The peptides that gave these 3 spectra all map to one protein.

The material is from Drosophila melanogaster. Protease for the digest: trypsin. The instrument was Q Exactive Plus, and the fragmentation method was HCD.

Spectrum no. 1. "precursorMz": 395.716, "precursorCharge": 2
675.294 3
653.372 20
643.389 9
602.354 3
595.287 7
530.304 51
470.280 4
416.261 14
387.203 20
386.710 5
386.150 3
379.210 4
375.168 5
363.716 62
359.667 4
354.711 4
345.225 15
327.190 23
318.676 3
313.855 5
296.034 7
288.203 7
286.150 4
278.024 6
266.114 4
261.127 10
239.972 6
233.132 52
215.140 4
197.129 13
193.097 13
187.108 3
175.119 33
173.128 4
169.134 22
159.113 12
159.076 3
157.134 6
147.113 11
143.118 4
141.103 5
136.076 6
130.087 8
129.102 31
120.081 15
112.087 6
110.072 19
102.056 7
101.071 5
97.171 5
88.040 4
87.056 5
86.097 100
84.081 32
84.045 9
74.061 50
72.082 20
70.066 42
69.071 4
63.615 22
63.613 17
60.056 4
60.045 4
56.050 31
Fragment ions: [(175.12, "y1"), (288.20, "y2"), (345.23, "y3"), (416.26, "y4"), (530.30, "y5"), (643.39, "y6"), (261.13, "b2"), (375.17, "b3"), (197.13, "b2-CH4SO"), (233.13, "a2"), (363.72, "precursor-CH4SO 2+"), (386.71, "precursor-H2O 2+"), (387.20, "precursor-NH3 2+"), (86.10, "imm. L/I"), (87.06, "imm. N"), (112.09, "imm. R-NH3")]
Best match: M[Oxidation]LNAGIR, probability 0.99

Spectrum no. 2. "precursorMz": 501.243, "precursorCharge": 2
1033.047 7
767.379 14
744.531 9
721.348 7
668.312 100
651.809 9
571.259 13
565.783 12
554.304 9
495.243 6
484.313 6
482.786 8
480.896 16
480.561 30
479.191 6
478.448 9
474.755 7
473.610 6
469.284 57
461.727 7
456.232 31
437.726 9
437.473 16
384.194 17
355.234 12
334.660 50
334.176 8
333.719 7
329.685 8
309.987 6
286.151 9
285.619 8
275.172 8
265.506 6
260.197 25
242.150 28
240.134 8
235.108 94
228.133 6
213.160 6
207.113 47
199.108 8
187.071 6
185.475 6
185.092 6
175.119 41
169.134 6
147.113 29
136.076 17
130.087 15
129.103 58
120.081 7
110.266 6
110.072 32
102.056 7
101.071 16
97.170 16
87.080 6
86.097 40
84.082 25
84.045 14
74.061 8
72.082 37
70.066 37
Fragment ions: [(175.12, "y1"), (456.23, "y4"), (571.26, "y5"), (668.31, "y6"), (334.66, "y6 2+"), (767.38, "y7"), (384.19, "y7 2+"), (235.11, "b2"), (334.18, "b3"), (207.11, "a2"), (70.07, "imm. P"), (72.08, "imm. V"), (110.07, "imm. H"), (136.08, "imm. Y")]
Best match: AYVPDSGHR, probability 0.99

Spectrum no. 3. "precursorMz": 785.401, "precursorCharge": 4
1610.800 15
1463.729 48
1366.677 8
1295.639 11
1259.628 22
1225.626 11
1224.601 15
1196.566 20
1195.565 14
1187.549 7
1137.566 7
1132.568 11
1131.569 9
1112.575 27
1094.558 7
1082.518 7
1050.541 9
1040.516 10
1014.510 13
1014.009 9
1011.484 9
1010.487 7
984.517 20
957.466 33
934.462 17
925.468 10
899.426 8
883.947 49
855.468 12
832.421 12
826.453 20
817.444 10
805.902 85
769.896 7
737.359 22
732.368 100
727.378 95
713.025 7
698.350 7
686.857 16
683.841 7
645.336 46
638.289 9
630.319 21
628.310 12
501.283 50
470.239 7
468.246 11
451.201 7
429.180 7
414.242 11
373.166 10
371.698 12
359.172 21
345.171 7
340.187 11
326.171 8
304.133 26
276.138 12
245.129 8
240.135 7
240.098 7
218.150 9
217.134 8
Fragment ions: [(218.15, "y2"), (501.28, "y4"), (630.32, "y5"), (727.38, "y6"), (826.45, "y7"), (1050.54, "y9"), (1137.57, "y10"), (1224.60, "y11"), (1295.64, "y12"), (1366.68, "y13"), (683.84, "y13 2+"), (1463.73, "y14"), (732.37, "y14 2+"), (1610.80, "y15"), (805.90, "y15 2+"), (883.95, "y17 2+"), (957.47, "y18 2+"), (1014.01, "y19 2+"), (645.34, "b6"), (371.70, "b7 2+"), (855.47, "b8"), (984.52, "b9"), (1112.58, "b10"), (686.86, "b12 2+"), (925.47, "y18-CH4SO 2+"), (628.31, "b6-NH3"), (1094.56, "b10-H2O"), (217.13, "internal-PF-CO"), (240.14, "internal-PAA"), (245.13, "internal-PF"), (304.13, "internal-M[Oxidation]GV"), (326.17, "internal-VPE"), (340.19, "internal-PLE"), (359.17, "internal-PFN"), (451.20, "internal-M[Oxidation]GVF"), (468.25, "internal-PLEQ"), (698.35, "internal-PFNPLE"), (1014.51, "y19 2+ iso1")]
Best match: GTKPFNPLEQLM[Oxidation]GVFPAASSSHVPEPWAK, probability 0.99

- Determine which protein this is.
  5'-3' exoribonuclease 2 homolog (Rat1, Q9VM71).

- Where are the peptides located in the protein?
  GTKPFNPLEQLMGVFPAASSSHVPEPWAK (567-595), AYVPDSGHR (780-788), MLNAGIR (789-795).

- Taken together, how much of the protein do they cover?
  They account for 45 of the protein's 908 residues (5%).